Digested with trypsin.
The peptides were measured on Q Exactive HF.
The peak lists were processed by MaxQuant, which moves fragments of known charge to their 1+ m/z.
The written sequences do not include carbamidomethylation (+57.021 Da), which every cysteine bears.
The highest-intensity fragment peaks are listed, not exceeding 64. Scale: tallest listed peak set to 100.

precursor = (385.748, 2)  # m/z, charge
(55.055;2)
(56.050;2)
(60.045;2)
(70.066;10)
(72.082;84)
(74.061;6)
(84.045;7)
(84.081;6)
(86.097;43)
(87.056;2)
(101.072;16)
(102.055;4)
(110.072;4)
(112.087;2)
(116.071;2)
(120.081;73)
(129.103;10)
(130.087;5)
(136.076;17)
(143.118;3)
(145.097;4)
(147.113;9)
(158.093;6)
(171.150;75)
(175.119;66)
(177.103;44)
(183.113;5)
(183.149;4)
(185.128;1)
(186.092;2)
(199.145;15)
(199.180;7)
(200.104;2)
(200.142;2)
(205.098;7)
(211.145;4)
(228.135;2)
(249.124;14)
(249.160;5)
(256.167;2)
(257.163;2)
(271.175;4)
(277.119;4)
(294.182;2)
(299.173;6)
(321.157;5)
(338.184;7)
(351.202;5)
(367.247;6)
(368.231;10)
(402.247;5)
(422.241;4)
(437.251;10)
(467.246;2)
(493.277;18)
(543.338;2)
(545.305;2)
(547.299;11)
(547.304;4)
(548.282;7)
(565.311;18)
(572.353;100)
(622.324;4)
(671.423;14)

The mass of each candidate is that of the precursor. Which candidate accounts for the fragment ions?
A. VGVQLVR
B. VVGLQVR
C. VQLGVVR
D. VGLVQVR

B = VVGLQVR.

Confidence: 0.98
Interpreted peaks: 72.082: immonium V | 84.045: immonium Q-NH3 | 86.097: immonium L/I | 101.072: immonium Q | 112.087: immonium R-NH3 | 158.093: y1-NH3 | 171.150: a2 | 175.119: y1 | 199.145: b2 | 200.142: internal QV-CO | 228.135: internal QV | 256.167: b3 | 257.163: y2-NH3 | 299.173: internal GLQ | 402.247: y3 | 572.353: y5 | 671.423: y6